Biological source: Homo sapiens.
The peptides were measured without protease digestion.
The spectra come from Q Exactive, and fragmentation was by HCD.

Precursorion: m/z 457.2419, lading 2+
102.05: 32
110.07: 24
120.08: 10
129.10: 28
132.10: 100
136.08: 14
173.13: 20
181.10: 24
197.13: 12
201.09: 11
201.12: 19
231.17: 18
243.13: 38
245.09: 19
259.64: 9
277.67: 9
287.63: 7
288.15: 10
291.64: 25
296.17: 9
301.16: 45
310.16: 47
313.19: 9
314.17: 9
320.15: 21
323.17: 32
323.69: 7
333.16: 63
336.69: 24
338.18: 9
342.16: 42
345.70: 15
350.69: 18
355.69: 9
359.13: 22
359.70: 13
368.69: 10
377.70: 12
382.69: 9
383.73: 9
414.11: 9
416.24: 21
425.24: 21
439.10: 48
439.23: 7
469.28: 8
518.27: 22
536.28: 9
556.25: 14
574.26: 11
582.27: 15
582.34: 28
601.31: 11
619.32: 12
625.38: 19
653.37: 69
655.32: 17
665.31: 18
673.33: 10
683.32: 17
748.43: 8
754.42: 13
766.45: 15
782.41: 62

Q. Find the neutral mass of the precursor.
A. First m/z − 1.00728, then × 2: 912.469 Da.

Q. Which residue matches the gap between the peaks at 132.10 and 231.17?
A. The spacing comes out at 99.07. That corresponds to valine (V), residue mass 99.07.

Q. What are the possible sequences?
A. M[Oxidation]PTVHTVL, probability 0.99

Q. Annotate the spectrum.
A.
132.10: y1+
333.16: b6-H2O++
342.16: b6++
291.64: b5++
110.07: imm(H)
181.10: b2-CH4SO+
518.27: b5-CH4SO+
425.24: precursor-CH4SO++
245.09: b2+
231.17: y2+
665.31: b6-H2O+
683.32: b6+
582.27: b5+
766.45: y7+
619.32: b6-CH4SO+
338.18: internal-TVH
383.73: y7++
382.69: b7-H2O++
536.28: internal-PTVHT
748.43: y7-H2O+
469.28: y4+

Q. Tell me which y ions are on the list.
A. y1, y2, y4 and y7.

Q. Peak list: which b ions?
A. b2, b5 and b6.

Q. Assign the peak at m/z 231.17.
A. The ion observed at m/z 231.17 is y2+. It represents the last 2 residues (VL), charge 1+.